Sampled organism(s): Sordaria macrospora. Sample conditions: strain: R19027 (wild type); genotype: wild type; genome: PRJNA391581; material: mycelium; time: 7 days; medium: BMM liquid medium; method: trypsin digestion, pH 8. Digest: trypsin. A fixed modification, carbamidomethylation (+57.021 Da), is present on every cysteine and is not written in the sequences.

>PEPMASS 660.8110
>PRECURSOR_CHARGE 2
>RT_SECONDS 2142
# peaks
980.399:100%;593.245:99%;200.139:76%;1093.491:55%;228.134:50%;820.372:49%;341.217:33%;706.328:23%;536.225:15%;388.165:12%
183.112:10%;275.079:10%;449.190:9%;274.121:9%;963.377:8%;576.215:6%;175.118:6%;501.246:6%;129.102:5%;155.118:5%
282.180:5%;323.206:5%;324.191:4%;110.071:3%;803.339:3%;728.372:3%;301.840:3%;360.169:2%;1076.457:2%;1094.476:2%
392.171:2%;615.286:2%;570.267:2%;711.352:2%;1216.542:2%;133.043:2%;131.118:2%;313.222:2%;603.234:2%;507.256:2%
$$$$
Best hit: NLLCNIGSGGCR
Conf.: secure, 99%
Mods: only the fixed ones
Precursor mass error: +0.0 ppm
Explained intensity: 93%
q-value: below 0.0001
Protein match: Glucoamylase (SMACR_06215, A0A8S8ZMJ2)
Protein positions: 88-99
Neutral mass: 1319.607 Da
Peak annotations:
175.118: y1
392.171: y3
449.190: y4
536.225: y5
593.245: y6
706.328: y7
820.372: y8
980.399: y9
1093.491: y10
228.134: b2
341.217: b3
501.246: b4
615.286: b5
728.372: b6
576.215: y6-NH3
803.339: y8-NH3
963.377: y9-NH3
1076.457: y10-NH3
323.206: b3-H2O
324.191: b3-NH3
711.352: b6-NH3
200.139: a2
313.222: a3
274.121: int LC
275.079: int CN
388.165: int LCN
133.043: imm. C(cam)